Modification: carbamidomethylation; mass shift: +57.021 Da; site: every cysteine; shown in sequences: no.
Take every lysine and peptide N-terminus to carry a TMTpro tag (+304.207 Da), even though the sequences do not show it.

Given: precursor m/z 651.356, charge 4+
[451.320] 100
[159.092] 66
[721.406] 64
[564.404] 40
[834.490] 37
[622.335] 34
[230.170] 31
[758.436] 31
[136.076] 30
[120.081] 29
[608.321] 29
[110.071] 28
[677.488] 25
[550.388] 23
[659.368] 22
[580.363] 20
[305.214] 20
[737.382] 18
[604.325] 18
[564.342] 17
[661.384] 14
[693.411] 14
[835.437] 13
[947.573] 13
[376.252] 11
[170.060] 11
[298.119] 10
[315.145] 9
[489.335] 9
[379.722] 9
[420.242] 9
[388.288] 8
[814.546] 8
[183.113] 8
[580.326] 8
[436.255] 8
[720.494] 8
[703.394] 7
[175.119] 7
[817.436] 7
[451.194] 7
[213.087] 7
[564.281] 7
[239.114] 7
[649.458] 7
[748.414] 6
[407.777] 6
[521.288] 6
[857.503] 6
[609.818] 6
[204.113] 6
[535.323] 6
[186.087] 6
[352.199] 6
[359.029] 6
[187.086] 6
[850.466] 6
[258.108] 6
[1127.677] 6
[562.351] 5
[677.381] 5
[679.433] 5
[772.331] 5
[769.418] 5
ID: ALGDSSPSQAMQEYIAVVK
P(correct): 99%
Also possible: n/a
Modifications: only the fixed ones
Monoisotopic mass: 2601.3969 Da
Matched intensity: 23%
Backbone bonds with an ion: 8 of 18
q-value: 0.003
Source protein: Acyl-CoA-binding domain-containing protein 6 (ACBD6, Q9BR61)
Protein positions: 101-119
Order taken from the database: G3-D4, S6-I15
Annotated peaks:
136.076: imm. Y
305.214: cleaved tag
376.252: b1
451.320: y1
489.335: b2
550.388: y2
649.458: y3
661.384: b4
720.494: y4
748.414: b5
817.436: b6-18
Further peaks fit a co-eluting peptide: DTTVIIWQVDPDTHLLK/4 at m/z 651.37, with b2 521.288, y2 564.404, b3 622.335, y3 677.488, b4 721.406, y4 814.546, b5 834.490, b6 947.573, y7 1127.677

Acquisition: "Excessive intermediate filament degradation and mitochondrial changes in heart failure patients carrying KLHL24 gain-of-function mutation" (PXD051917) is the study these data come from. The sample was obtained from Homo sapiens. The peptides result from digestion with trypsin. Fragmentation: HCD; instrument: Orbitrap Exploris 480.